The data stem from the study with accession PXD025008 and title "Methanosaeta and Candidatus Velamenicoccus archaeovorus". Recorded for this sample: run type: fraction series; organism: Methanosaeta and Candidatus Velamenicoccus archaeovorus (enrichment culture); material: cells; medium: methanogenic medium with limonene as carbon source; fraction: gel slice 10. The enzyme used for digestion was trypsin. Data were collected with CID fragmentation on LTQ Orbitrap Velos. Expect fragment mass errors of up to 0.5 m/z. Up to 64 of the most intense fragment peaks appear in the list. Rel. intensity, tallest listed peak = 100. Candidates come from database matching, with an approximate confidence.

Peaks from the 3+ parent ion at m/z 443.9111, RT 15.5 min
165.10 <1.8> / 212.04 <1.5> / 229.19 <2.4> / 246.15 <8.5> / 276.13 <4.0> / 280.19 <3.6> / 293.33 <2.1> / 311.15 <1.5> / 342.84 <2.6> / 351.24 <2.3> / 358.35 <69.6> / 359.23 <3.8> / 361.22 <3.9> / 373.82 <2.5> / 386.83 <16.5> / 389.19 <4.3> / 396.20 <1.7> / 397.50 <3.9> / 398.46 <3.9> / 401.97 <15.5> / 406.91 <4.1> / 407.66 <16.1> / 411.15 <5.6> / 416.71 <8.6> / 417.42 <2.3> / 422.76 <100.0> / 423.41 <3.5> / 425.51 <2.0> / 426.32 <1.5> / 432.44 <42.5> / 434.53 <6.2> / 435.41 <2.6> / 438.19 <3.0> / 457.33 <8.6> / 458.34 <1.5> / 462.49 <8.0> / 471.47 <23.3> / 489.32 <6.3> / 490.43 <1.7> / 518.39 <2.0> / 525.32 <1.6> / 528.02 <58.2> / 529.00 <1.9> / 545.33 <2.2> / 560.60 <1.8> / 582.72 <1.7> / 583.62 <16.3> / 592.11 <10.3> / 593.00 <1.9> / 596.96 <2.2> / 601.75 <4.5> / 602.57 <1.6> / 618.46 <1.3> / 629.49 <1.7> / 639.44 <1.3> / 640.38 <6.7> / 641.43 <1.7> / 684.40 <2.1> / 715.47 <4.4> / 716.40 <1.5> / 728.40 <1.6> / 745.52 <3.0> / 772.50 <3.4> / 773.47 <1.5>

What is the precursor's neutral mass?
(m/z − 1.00728) × 3 = 1328.711 Da.

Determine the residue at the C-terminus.
K, lysine.

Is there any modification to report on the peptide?
Yes. Mods: oxidation on M1.

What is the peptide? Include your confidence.
M[Oxidation]QLEQVKPAAAK
Probability correct: 0.99

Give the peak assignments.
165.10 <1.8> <?> / 212.04 <1.5> <?> / 229.19 <2.4> <?> / 246.15 <8.5> <?> / 276.13 <4.0> <b2> / 280.19 <3.6> <?> / 293.33 <2.1> <y6^2> / 311.15 <1.5> <?> / 342.84 <2.6> <y7^2> / 351.24 <2.3> <?> / 358.35 <69.6> <?> / 359.23 <3.8> <?> / 361.22 <3.9> <a3> / 373.82 <2.5> <?> / 386.83 <16.5> <?> / 389.19 <4.3> <b3> / 396.20 <1.7> <?> / 397.50 <3.9> <?> / 398.46 <3.9> <?> / 401.97 <15.5> <?> / 406.91 <4.1> <y8^2> / 407.66 <16.1> <?> / 411.15 <5.6> <?> / 416.71 <8.6> <?> / 417.42 <2.3> <?> / 422.76 <100.0> <?> / 423.41 <3.5> <?> / 425.51 <2.0> <?> / 426.32 <1.5> <?> / 432.44 <42.5> <?> / 434.53 <6.2> <?> / 435.41 <2.6> <?> / 438.19 <3.0> <?> / 457.33 <8.6> <y5> / 458.34 <1.5> <y5 13C> / 462.49 <8.0> <?> / 471.47 <23.3> <y9^2> / 489.32 <6.3> <?> / 490.43 <1.7> <?> / 518.39 <2.0> <b4> / 525.32 <1.6> <?> / 528.02 <58.2> <y10^2> / 529.00 <1.9> <?> / 545.33 <2.2> <?> / 560.60 <1.8> <?> / 582.72 <1.7> <?> / 583.62 <16.3> <b11-H2O^2 or y11-NH3^2> / 592.11 <10.3> <y11^2> / 593.00 <1.9> <?> / 596.96 <2.2> <?> / 601.75 <4.5> <?> / 602.57 <1.6> <?> / 618.46 <1.3> <?> / 629.49 <1.7> <?> / 639.44 <1.3> <?> / 640.38 <6.7> <?> / 641.43 <1.7> <?> / 684.40 <2.1> <y7> / 715.47 <4.4> <?> / 716.40 <1.5> <?> / 728.40 <1.6> <?> / 745.52 <3.0> <b6> / 772.50 <3.4> <?> / 773.47 <1.5> <?>

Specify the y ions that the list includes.
y5, y6, y7, y8, y9, y10 and y11.

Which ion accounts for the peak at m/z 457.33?
m/z 457.33: y5, the last 5 residues (PAAAK), charge 1+.